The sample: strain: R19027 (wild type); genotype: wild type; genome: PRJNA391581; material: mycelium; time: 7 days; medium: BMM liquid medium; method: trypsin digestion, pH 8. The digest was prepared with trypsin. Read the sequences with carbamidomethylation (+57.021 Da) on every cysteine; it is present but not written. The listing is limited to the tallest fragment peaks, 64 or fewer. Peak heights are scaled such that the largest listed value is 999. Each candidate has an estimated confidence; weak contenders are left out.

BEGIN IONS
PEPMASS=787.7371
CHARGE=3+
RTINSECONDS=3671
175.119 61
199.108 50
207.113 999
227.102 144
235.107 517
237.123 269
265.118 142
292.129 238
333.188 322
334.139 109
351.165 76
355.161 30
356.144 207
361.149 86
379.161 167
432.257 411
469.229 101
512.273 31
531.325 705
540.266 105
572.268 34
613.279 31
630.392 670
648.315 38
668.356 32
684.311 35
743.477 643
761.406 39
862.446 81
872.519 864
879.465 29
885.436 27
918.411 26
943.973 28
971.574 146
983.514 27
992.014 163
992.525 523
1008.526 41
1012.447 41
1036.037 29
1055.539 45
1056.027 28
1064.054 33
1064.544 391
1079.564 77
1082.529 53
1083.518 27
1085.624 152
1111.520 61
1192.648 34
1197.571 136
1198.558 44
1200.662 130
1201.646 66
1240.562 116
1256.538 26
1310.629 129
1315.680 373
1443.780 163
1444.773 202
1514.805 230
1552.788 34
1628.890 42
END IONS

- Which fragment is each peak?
  175.12 (y1+), 199.11 (internal PE-CO), 207.11 (a2+), 227.10 (internal PE), 235.11 (b2+), 292.13 (b3+), 333.19 (y3+), 351.17 (a4+), 356.14 (internal PEE), 361.15 (b4-H2O+), 379.16 (b4+), 432.26 (y4+), 469.23 (internal PEEL), 531.33 (y5+), 540.27 (internal PEELA), 572.27 (b11-H2O++), 630.39 (y6+), 668.36 (internal PEELAK), 743.48 (y7+), 872.52 (y8+), 918.41 (b9+), 983.51 (y18-NH3++), 992.01 (y18++), 1055.54 (y20-NH3++), 1064.05 (y20++), 1085.62 (y10+), 1200.66 (y11+), 1315.68 (y12+), 1443.78 (y13+), 1444.77 (y13+ 13C), 1514.81 (y14+)

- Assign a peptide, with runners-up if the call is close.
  {"AYGSPEELAKDDNVELVVVGTR": 0.99}
Probably mixed in: TYLDGYTLGDIDTK/2 at m/z 787.88, with 265.12 (b2+), 648.32 (y6+), 761.41 (y7+), 862.45 (y8+), 1082.53 (y10+)